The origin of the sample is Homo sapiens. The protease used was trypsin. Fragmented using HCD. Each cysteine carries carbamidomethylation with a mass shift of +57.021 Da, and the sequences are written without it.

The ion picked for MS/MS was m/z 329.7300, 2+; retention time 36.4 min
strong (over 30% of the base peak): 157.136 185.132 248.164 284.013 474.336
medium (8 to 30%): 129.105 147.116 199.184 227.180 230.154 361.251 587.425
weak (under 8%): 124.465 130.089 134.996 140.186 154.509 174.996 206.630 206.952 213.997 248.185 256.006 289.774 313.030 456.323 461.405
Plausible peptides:
#1 ALLITK (confidence 0.65)
#2 ALLLTK (confidence 0.10)
#3 another sequence or form (confidence 0.25)
These differ only by I and L, which have the same mass.
Precursor neutral mass: 657.445 Da
Peak identities (best match): 157.136 a2; 185.132 b2; 230.154 y2-H2O; 248.164 y2; 361.251 y3; 456.323 y4-H2O; 474.336 y4